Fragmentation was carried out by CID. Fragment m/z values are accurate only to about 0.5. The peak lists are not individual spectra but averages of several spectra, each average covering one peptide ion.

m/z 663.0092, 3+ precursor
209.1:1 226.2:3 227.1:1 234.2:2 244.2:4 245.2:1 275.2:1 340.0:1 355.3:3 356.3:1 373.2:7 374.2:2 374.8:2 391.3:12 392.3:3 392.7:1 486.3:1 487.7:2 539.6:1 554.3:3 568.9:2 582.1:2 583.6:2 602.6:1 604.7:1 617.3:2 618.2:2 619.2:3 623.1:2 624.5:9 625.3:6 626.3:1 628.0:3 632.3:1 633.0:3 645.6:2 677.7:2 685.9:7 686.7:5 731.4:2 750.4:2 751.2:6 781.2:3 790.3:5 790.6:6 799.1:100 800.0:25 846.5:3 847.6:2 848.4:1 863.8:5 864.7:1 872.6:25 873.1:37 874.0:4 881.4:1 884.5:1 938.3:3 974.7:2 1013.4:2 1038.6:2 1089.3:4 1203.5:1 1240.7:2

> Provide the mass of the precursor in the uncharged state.
(m/z − 1.00728) × 3 = 1986.006 Da.

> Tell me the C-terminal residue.
Residue: lysine (K).

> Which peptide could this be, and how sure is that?
DKFPEAPLDKDNLQTQK
Match probability: 99%
Alternative assignments: none found

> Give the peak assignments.
846.5 is y7, 487.7 is y8²⁺, 799.1 is y14²⁺, 872.6 is y15²⁺, 244.2 is b2, 391.3 is b3, 1013.4 is b9, 226.2 is b2-H2O, 373.2 is b3-H2O, 374.2 is b3-H2O iso1, 392.3 is b3 iso1, 847.6 is y7 iso1

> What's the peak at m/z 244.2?
m/z 244.2 is b2: the first 2 residues (DK), charge 1+.

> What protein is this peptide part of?
Tripeptidyl-peptidase 2 homolog (tpp2, Q9UT05), residues 162 to 178.

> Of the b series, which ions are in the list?
b2, b3 and b9.